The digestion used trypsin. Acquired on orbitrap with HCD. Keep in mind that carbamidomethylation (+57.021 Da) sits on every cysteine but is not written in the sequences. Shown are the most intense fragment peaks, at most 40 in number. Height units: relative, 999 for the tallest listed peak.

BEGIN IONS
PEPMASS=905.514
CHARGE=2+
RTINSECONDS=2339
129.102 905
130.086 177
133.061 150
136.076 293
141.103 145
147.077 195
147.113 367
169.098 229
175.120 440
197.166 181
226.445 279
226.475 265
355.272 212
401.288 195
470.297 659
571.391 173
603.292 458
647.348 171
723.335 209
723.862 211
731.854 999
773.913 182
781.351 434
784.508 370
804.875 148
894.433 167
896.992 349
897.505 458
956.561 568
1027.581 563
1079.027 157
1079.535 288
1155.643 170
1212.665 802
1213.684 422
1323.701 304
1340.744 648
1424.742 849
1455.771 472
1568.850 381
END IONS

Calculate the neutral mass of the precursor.
1809.013 Da, obtained as 2 × (m/z − 1.00728).

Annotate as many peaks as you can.
* 1212.665 = y12
* 470.297 = b4
* 1340.744 = y13
* 956.561 = y9
* 1027.581 = y10
* 1455.771 = y14
* 175.120 = y1
* 1568.850 = y15
* 784.508 = y7
* 896.992 = precursor-NH3²⁺
* 1323.701 = y13-NH3
* 355.272 = b3
* 401.288 = y3
* 571.391 = y5
* 1155.643 = y11

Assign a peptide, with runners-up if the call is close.
KLLDQGQAGDNVGLLLR
Estimated confidence: near certain

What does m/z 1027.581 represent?
The ion y10 gives the peak at m/z 1027.581; it corresponds to the last 10 residues (AGDNVGLLLR), charge 1+.

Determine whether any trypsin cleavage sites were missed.
1 left uncut: after K1.

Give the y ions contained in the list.
y1, y3, y5, y7, y9, y10, y11, y12, y13, y14 and y15.

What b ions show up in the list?
b3 and b4.